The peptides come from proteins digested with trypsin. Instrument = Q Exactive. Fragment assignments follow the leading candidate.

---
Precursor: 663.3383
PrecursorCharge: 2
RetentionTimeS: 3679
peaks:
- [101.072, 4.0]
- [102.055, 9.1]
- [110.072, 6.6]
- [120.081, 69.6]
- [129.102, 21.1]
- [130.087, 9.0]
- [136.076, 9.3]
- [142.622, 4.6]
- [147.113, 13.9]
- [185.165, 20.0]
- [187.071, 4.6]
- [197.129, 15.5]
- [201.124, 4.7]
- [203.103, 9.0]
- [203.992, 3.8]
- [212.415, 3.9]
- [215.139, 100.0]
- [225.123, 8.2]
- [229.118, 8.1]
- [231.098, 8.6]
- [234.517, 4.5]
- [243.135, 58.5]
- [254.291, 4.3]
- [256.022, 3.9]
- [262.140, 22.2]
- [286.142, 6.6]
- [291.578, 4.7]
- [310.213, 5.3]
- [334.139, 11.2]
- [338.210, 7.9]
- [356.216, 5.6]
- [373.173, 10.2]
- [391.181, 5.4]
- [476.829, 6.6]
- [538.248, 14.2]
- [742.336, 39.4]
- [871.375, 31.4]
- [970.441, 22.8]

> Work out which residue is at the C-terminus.
Lysine (K).

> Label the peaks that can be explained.
y1 = 147.11, y2 = 262.14, y3 = 391.18, y4 = 538.25, y6 = 742.34, y7 = 871.38, y8 = 970.44, b2 = 243.14, b3 = 356.22, y1-H2O = 129.10, y1-NH3 = 130.09, y3-H2O = 373.17, b2-H2O = 225.12, b3-H2O = 338.21, a1 = 102.06, a2 = 215.14, int(EG) = 187.07, int(VE-CO) = 201.12, int(VE) = 229.12, int(EGF) = 334.14, immonium F = 120.08

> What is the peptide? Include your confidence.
{"ELIVEGFFEDK": "99%"}

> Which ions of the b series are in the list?
b2 and b3.

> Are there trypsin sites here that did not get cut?
No.

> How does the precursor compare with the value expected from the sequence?
With a calculated m/z of 663.3348, the error comes to +5.2 ppm.

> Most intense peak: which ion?
For m/z 215.139, the assignment is a2: the first 2 residues (EL), charge 1+, minus CO.